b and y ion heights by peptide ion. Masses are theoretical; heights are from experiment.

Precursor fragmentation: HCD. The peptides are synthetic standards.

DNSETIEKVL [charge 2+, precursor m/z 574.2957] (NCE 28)
132.102 Th / 75.6 (y1),
230.077 Th / 100.0 (b2),
231.170 Th / 40.6 (y2),
317.109 Th / 27.0 (b3),
359.265 Th / 49.2 (y3),
446.152 Th / 12.3 (b4),
459.214 Th / 11.2 (b8^2),
488.308 Th / 45.6 (y4),
508.748 Th / 5.4 (b9^2),
547.199 Th / 18.9 (b5),
601.392 Th / 30.2 (y5),
660.284 Th / 19.1 (b6),
702.440 Th / 71.4 (y6),
789.326 Th / 29.1 (b7),
831.482 Th / 31.2 (y7),
917.421 Th / 17.5 (b8),
918.514 Th / 50.9 (y8),
1016.490 Th / 51.1 (b9)

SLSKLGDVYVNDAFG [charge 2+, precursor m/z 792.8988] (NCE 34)
201.123 Th / 29.5 (b2),
223.108 Th / 100.0 (y2),
288.155 Th / 5.3 (b3),
294.145 Th / 5.3 (y3),
400.729 Th / 3.2 (b8^2),
416.250 Th / 9.3 (b4),
482.261 Th / 6.0 (b9^2),
523.215 Th / 3.3 (y5),
529.334 Th / 25.3 (b5),
531.795 Th / 3.1 (b10^2),
586.356 Th / 12.2 (b6),
646.330 Th / 17.7 (b12^2),
701.383 Th / 26.4 (b7),
800.451 Th / 73.4 (b8),
963.515 Th / 76.4 (b9),
1062.583 Th / 19.8 (b10),
1176.626 Th / 4.1 (b11),
1291.653 Th / 9.1 (b12),
1362.690 Th / 9.3 (b13),
1384.674 Th / 2.1 (y13)

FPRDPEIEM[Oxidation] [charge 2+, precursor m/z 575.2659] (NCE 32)
166.053 Th / 70.6 (y1),
245.128 Th / 0.6 (b2),
295.096 Th / 14.4 (y2),
307.158 Th / 0.6 (b5^2),
371.680 Th / 4.4 (b6^2),
401.230 Th / 4.1 (b3),
408.180 Th / 2.9 (y3),
428.222 Th / 1.0 (b7^2),
492.743 Th / 2.4 (b8^2),
501.732 Th / 1.1 (y8^2),
516.257 Th / 21.0 (b4),
613.309 Th / 1.9 (b5),
634.275 Th / 1.8 (y5),
742.352 Th / 100.0 (b6),
855.436 Th / 49.3 (b7),
905.403 Th / 2.3 (y7),
984.479 Th / 47.4 (b8),
1002.456 Th / 4.0 (y8)

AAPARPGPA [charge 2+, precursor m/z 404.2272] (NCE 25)
143.081 Th / 4.8 (b2),
187.108 Th / 0.7 (y2),
240.134 Th / 0.2 (b3),
244.129 Th / 0.2 (y3),
333.190 Th / 100.0 (y7^2),
341.182 Th / 2.5 (y4),
368.709 Th / 1.6 (y8^2),
467.272 Th / 0.6 (b5),
497.283 Th / 1.9 (y5),
568.320 Th / 5.8 (y6),
621.347 Th / 0.1 (b7),
665.373 Th / 21.9 (y7)

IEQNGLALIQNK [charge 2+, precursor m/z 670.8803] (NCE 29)
147.113 Th / 10.3 (y1),
243.134 Th / 59.3 (b2),
261.156 Th / 43.7 (y2),
343.713 Th / 0.6 (y6^2),
371.193 Th / 47.3 (b3),
389.214 Th / 60.4 (y3),
400.255 Th / 0.5 (y7^2),
485.235 Th / 7.7 (b4),
485.788 Th / 0.4 (y9^2),
502.298 Th / 68.4 (y4),
542.257 Th / 11.1 (b5),
549.817 Th / 17.4 (y10^2),
614.338 Th / 2.8 (y11^2),
615.382 Th / 58.1 (y5),
655.341 Th / 4.3 (b6),
686.420 Th / 100.0 (y6),
726.378 Th / 8.7 (b7),
799.504 Th / 20.1 (y7),
839.462 Th / 8.6 (b8),
856.525 Th / 50.1 (y8),
952.546 Th / 3.2 (b9),
970.568 Th / 53.2 (y9),
1080.605 Th / 4.3 (b10),
1098.627 Th / 25.0 (y10),
1227.669 Th / 7.7 (y11)

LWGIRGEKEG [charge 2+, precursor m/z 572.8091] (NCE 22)
205.082 Th / 8.8 (y2),
300.171 Th / 38.5 (b2),
333.177 Th / 7.7 (y3),
423.227 Th / 9.9 (y8^2),
470.772 Th / 21.3 (b8^2),
516.267 Th / 49.8 (y9^2),
519.241 Th / 9.3 (y5),
535.293 Th / 100.0 (b9^2),
812.441 Th / 17.7 (b7),
845.448 Th / 84.0 (y8),
940.536 Th / 27.0 (b8)

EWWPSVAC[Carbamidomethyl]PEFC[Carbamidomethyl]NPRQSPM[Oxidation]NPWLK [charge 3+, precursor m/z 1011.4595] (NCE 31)
147.113 Th / 5.6 (y1),
260.197 Th / 7.2 (y2),
316.129 Th / 100.0 (b2),
446.276 Th / 3.0 (y3),
502.208 Th / 11.7 (b3),
543.329 Th / 25.8 (y4),
657.372 Th / 5.5 (y5),
901.460 Th / 6.7 (y7),
988.492 Th / 4.9 (y8),
1008.975 Th / 34.5 (y16^2),
1088.990 Th / 16.2 (y17^2),
1116.551 Th / 3.8 (y9),
1124.508 Th / 21.4 (y18^2),
1174.043 Th / 6.9 (y19^2),
1217.559 Th / 7.2 (y20^2),
1266.085 Th / 30.1 (y21^2),
1369.704 Th / 5.5 (y11)

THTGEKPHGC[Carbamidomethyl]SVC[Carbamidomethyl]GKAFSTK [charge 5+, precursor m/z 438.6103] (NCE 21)
147.113 Th / 8.9 (y1),
239.114 Th / 16.4 (b2),
277.153 Th / 3.4 (y5^2),
296.816 Th / 8.3 (b8^3),
315.823 Th / 4.3 (b9^3),
335.193 Th / 5.0 (y3),
369.166 Th / 5.8 (b10^3),
369.711 Th / 7.9 (y7^2),
398.177 Th / 7.5 (b11^3),
431.200 Th / 4.0 (b12^3),
434.537 Th / 8.2 (y12^3),
444.720 Th / 12.6 (b8^2),
449.726 Th / 100.0 (y8^2),
482.261 Th / 6.9 (y4),
484.543 Th / 3.8 (b13^3),
499.260 Th / 5.7 (y9^2),
512.575 Th / 30.9 (y14^3),
526.226 Th / 7.1 (b5),
542.776 Th / 21.0 (y10^2),
553.298 Th / 9.4 (y5),
596.762 Th / 27.7 (b11^2),
646.296 Th / 11.2 (b12^2),
647.961 Th / 7.7 (b18^3),
651.302 Th / 10.6 (y12^2)

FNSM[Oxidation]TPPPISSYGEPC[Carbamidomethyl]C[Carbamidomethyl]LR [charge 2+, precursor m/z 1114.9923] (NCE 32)
175.119 Th / 6.1 (y1),
262.119 Th / 8.9 (b2),
288.203 Th / 1.6 (y2),
349.151 Th / 8.2 (b3),
496.186 Th / 4.9 (b4),
597.234 Th / 4.5 (b5),
705.317 Th / 59.5 (y5),
719.826 Th / 9.9 (y12^2),
768.353 Th / 100.0 (y13^2),
791.339 Th / 1.2 (b7),
816.879 Th / 96.1 (y14^2),
834.360 Th / 7.3 (y6),
867.403 Th / 1.2 (y15^2),
891.381 Th / 21.6 (y7),
1054.444 Th / 15.2 (y8),
1141.476 Th / 19.5 (y9),
1228.509 Th / 40.3 (y10),
1341.593 Th / 5.7 (y11),
1438.645 Th / 37.7 (y12),
1535.698 Th / 46.8 (y13),
1632.751 Th / 71.3 (y14),
1733.799 Th / 7.3 (y15)

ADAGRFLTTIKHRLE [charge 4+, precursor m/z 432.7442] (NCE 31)
148.060 Th / 2.3 (y1),
187.071 Th / 18.3 (b2),
258.108 Th / 0.4 (b3),
261.145 Th / 1.0 (y2),
277.656 Th / 18.8 (y4^2),
333.198 Th / 3.1 (y8^3),
341.703 Th / 14.6 (y5^2),
398.245 Th / 8.1 (y6^2),
417.246 Th / 8.4 (y3),
448.769 Th / 5.7 (y7^2),
471.231 Th / 0.6 (b5),
471.949 Th / 2.7 (y11^3),
490.956 Th / 14.5 (y12^3),
499.293 Th / 8.0 (y8^2),
514.635 Th / 100.0 (y13^3),
552.978 Th / 99.9 (y14^3),
554.305 Th / 69.0 (y4),
555.835 Th / 1.4 (y9^2),
618.299 Th / 0.6 (b6),
629.369 Th / 3.4 (y10^2),
682.399 Th / 39.2 (y5),
735.931 Th / 2.0 (y12^2),
795.484 Th / 7.5 (y6),
896.531 Th / 3.5 (y7),
933.479 Th / 0.4 (b9),
997.579 Th / 1.0 (y8)

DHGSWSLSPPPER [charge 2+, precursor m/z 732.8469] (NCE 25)
175.119 Th / 7.2 (y1),
253.093 Th / 56.8 (b2),
310.115 Th / 12.8 (b3),
397.147 Th / 17.4 (b4),
401.214 Th / 5.2 (y3),
498.267 Th / 8.7 (y4),
578.293 Th / 1.1 (y10^2),
583.226 Th / 15.0 (b5),
595.320 Th / 100.0 (y5),
670.258 Th / 9.5 (b6),
675.333 Th / 24.4 (y12^2),
682.352 Th / 46.8 (y6),
783.342 Th / 16.0 (b7),
795.436 Th / 14.9 (y7),
870.374 Th / 56.7 (b8),
882.468 Th / 33.3 (y8),
967.427 Th / 1.3 (b9),
1064.480 Th / 1.1 (b10),
1068.547 Th / 19.4 (y9),
1155.579 Th / 11.3 (y10),
1212.601 Th / 47.9 (y11),
1290.575 Th / 3.7 (b12)